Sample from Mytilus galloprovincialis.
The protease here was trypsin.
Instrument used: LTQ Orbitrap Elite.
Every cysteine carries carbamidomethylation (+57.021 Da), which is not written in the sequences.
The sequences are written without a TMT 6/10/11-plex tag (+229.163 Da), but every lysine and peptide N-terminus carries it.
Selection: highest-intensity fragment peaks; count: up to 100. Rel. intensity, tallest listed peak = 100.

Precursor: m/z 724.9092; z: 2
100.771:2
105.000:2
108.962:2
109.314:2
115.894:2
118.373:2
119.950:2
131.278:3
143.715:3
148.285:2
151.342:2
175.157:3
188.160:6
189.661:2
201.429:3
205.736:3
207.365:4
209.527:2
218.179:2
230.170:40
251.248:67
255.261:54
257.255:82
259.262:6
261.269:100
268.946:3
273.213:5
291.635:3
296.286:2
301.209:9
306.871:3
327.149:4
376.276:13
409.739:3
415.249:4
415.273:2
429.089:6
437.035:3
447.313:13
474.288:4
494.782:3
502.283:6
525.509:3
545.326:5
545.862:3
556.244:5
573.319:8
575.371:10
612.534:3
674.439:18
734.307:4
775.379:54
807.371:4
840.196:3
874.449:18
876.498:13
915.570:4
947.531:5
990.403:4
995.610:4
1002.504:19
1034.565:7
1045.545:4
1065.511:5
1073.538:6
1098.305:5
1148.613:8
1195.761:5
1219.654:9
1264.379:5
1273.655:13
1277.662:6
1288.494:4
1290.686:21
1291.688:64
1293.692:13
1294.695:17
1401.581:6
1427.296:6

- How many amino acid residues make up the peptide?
  The peptide has 10 residues.

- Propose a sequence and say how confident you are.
  ANSASDVQAK
How sure: 0.99

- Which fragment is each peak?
  230.17 cleaved tag | 273.21 a1 | 301.21 b1 | 376.28 y1 | 415.25 b2 | 447.31 y2 | 474.29 a3 | 502.28 b3 | 545.33 a4 | 573.32 b4 | 575.37 y3 | 674.44 y4 | 775.38 b6 | 874.45 b7 | 876.50 y6 | 947.53 y7 | 1002.50 b8 | 1034.57 y8 | 1045.55 a9 | 1073.54 b9 | 1148.61 y9

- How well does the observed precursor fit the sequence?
  The computed m/z is 724.9091; the error is therefore +0.1 ppm.